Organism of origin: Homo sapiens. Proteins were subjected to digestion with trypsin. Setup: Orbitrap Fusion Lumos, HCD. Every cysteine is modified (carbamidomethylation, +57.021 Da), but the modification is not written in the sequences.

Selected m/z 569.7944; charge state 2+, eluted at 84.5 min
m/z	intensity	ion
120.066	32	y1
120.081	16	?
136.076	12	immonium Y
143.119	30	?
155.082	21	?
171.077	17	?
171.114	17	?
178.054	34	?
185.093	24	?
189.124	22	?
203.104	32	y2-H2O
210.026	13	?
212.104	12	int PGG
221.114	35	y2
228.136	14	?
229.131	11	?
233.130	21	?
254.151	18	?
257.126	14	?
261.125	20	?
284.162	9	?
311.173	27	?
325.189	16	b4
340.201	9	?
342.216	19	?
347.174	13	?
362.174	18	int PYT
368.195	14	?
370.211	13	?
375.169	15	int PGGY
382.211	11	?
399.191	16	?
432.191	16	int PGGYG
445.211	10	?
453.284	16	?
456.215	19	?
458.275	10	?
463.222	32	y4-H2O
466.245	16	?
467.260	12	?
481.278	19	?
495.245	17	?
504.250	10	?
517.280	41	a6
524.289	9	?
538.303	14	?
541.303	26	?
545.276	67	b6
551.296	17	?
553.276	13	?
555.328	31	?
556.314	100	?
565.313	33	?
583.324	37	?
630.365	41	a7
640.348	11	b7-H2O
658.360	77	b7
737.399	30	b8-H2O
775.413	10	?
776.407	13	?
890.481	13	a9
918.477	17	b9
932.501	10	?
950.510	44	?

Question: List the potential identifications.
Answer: LPGGYGLPYTT (98%)

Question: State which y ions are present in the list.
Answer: y1 and y2.

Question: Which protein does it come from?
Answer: Elastin (ELN, P15502), residues 213 to 223.